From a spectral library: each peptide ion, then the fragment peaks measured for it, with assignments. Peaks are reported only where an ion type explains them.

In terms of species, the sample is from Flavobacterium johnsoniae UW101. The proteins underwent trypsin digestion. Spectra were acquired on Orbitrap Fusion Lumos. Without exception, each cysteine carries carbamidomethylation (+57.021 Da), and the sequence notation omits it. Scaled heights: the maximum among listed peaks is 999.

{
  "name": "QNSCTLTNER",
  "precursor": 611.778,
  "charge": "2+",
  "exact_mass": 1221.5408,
  "mz_array": [133.043, 175.119, 225.098, 226.082, 243.109, 304.164, 312.130, 313.114, 330.141, 418.204, 519.252, 602.774, 632.336, 733.384, 893.414, 980.448, 1094.484],
  "intensity_array": [90, 173, 179, 206, 153, 106, 205, 315, 122, 215, 722, 722, 616, 697, 437, 999, 221],
  "ion": ["C(cam) immonium", "y1+", "b2-H2O+", "b2-NH3+", "b2+", "y2+", "b3-H2O+", "b3-NH3+", "b3+", "y3+", "y4+", "p-H2O++", "y5+", "y6+", "y7+", "y8+", "y9+"]
}
Est. probability: 99%

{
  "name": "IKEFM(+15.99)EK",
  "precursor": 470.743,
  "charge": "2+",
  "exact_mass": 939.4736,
  "mz_array": [129.102, 130.085, 147.112, 242.186, 276.155, 359.191, 382.203, 405.689, 406.143, 414.201, 423.191, 424.152, 506.260, 570.259, 635.303, 681.292, 699.300, 763.396, 827.395],
  "intensity_array": [999, 35, 61, 44, 44, 38, 64, 91, 54, 139, 68, 34, 102, 92, 256, 101, 453, 145, 220],
  "ion": ["y1-H2O+", "y1-NH3+", "y1+", "b2+", "y2+", "y3-CH4SO+", "y6-CH4SO++", "y6-NH3++", "internal EFM(+15.99)-H2O", "y6++", "y3+", "internal EFM(+15.99)", "y4-CH4SO+", "y4+", "y5-CH4SO+", "y5-H2O+", "y5+", "y6-CH4SO+", "y6+"]
}
Est. probability: 99%

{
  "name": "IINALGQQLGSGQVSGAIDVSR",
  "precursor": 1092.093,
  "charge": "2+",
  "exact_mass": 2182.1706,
  "mz_array": [175.119, 186.087, 199.181, 227.176, 262.152, 299.172, 314.146, 341.219, 361.220, 384.261, 395.230, 412.256, 427.231, 476.246, 508.310, 589.330, 717.390, 804.421, 838.477, 903.487, 1031.546, 1088.569, 1175.601, 1214.622, 1215.595, 1232.622, 1345.708, 1456.743, 1473.766, 1641.833, 1658.844],
  "intensity_array": [138, 195, 176, 122, 143, 357, 75, 312, 421, 103, 82, 450, 87, 169, 85, 64, 143, 378, 75, 227, 77, 398, 181, 68, 98, 999, 522, 217, 222, 159, 436],
  "ion": ["y1+", "internal NA", "a2+", "b2+", "y2+", "internal INA", "internal GQQ", "b3+", "y3+", "a4+", "b4-NH3+", "b4+", "internal LGQQ", "y4+", "b5-NH3+", "y5+", "y7+", "y8+", "b8+", "y9+", "y10+", "y11+", "y12+", "y13-H2O+", "y13-NH3+", "y13+", "y14+", "y15-NH3+", "y15+", "y17-NH3+", "y17+"]
}
Est. probability: 99%

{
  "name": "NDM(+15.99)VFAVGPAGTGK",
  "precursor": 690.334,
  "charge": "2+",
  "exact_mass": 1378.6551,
  "mz_array": [120.080, 129.102, 147.112, 204.134, 230.076, 377.112, 587.315, 686.381, 757.419, 904.484],
  "intensity_array": [250, 648, 241, 573, 282, 833, 999, 570, 640, 856],
  "ion": ["F immonium", "y1-H2O+", "y1+", "y2+", "b2+", "b3+", "y7+", "y8+", "y9+", "y10+"]
}
Est. probability: 99%